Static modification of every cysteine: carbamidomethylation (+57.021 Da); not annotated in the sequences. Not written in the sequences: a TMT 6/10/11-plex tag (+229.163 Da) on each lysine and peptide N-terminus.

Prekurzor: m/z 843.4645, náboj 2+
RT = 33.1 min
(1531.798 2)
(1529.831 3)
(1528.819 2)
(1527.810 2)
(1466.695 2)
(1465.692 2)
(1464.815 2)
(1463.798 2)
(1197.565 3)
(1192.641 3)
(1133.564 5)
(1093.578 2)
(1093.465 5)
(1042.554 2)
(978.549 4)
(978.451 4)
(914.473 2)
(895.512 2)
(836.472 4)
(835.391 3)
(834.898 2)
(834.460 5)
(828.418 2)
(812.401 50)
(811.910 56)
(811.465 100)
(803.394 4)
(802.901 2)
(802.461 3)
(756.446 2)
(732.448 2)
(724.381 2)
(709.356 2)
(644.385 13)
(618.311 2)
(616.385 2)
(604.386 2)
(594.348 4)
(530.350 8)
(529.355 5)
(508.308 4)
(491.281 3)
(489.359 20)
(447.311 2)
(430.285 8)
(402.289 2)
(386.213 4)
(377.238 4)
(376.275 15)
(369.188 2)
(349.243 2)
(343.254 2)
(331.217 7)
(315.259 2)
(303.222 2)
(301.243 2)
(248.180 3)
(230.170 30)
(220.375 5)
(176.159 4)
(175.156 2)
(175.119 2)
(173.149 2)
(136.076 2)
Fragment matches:
ion	m/z
y1 +K	376.275
y2 +L	489.359
y3 +D	604.386
y4 +Q	732.448
y5 +Y	895.512
y6 +M[Oxidation]	1042.554
b1 +T	331.217
b2 +V	430.285
b3 +V	529.355
b4 +D	644.385
b8	1197.565
y6-CH4SO	978.549
y7-CH4SO	1093.578
y8-CH4SO	1192.641
b8-CH4SO	1133.564
a1	303.222
a2	402.289
a4	616.385
precursor-CH4SO²⁺	811.465
precursor-H2O²⁺	834.460
imm(Y)	136.076
cleaved tag	230.170
Suggested sequence: TVVDM[Oxidation]YQDLK, probability 99%
Mods: oxidation on M5
Monoisotopic mass: 1684.9112 Da
Mass error: +2.0 ppm
Intensity explained: 52%
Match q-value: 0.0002
Order not fixed by the main ion series: none

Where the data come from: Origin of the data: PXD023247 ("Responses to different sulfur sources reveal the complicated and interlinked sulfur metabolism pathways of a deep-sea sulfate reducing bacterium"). Derived from Oceanidesulfovibrio marinus. Experimental condition: run type: fraction series; strain: CS1; material: cells. The proteins had been digested by trypsin. MS/MS on Q Exactive Plus, fragmentation by HCD.